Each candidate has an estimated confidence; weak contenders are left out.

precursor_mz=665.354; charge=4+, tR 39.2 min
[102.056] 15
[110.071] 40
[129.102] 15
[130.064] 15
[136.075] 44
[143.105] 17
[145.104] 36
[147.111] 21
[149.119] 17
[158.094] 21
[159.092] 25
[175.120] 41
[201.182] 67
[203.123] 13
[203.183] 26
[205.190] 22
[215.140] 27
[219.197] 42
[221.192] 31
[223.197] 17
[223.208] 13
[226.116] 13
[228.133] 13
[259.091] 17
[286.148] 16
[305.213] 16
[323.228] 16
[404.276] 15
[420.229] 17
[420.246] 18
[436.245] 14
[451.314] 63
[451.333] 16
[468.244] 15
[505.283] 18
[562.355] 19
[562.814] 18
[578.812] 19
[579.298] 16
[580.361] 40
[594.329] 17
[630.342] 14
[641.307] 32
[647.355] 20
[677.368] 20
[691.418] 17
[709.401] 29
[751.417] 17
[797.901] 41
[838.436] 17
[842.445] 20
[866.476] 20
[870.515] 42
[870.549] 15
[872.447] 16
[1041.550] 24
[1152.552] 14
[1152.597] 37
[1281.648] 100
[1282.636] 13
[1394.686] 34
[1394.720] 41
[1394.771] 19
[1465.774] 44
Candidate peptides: {"[iTRAQ8plex]-RFEETGQELAELLEEEK[iTRAQ8plex]": 0.99}
Modifications: an iTRAQ 8-plex tag on the N-terminus and an iTRAQ 8-plex tag on K17
Protein: ARF like GTPase 3 (ARL3, A0ABI7XCL9)
Stretches of unproven order: R1-E4, T5-Q7
Identified fragments: 102.056 = imm. E, 305.213 = cleaved tag, 451.314 = y1, 562.355 = y2-H2O, 580.361 = y2, 709.401 = y3, 797.901 = b11 2+, 838.436 = y4, 866.476 = b4, 1152.597 = b7, 1281.648 = b8, 1394.720 = b9, 1465.774 = b10

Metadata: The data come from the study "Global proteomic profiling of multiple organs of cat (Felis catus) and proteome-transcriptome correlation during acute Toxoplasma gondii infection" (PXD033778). The analysed material came from Felis catus. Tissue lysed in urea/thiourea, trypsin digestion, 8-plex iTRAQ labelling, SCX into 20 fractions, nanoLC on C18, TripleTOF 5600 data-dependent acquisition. Experimental condition: time: 7 days post-infection. Proteins were subjected to digestion with trypsin. Data acquired on TripleTOF 5600.